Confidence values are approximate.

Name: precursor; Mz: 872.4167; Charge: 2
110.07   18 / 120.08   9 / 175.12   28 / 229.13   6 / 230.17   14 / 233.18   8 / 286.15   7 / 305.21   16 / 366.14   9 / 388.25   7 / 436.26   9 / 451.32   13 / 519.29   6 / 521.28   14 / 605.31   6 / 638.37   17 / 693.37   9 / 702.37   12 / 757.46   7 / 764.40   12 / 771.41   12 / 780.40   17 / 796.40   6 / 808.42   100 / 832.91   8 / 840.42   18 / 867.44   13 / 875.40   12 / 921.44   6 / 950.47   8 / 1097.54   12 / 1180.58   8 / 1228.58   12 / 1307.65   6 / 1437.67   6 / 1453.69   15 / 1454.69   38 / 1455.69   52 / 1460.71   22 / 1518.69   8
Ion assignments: 175.12 = y1+, 521.28 = y4+, 693.37 = y6+, 780.40 = y7+, 867.44 = y8+, 436.26 = b1+, 286.15 = y2-NH3+, 605.31 = y5-NH3+, 950.47 = y9-CH4SO+, 1097.54 = y10-CH4SO+, 519.29 = b2-CH4SO+, 702.37 = a3+, 840.42 = parent-CH4SO++, 120.08 = immonium F, 305.21 = tag ion
Interpretation: (tmtpro)-MM(ox)FM(ox)SSATAFQR
Estimated confidence: 90%
Other contenders: (tmtpro)-M(ox)M(ox)FMSSATAFQR (prob. 5%)
Modified residues: a TMTpro tag on the N-terminus, oxidation on M2 and oxidation on M4 | Theoretical neutral mass: 1742.8115 Da | Matched intensity: 30% | Protein match: Microsomal glutathione S-transferase 1 (Mgst1, Q91VS7) | Neutral mass: 1742.819 Da

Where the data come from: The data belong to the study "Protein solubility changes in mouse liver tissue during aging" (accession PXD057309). Sample origin: Mus musculus. Recorded for this sample: run type: fraction series; material: liver; fraction: 15. The digesting enzyme was trypsin. These are HCD spectra acquired on Orbitrap Exploris 480.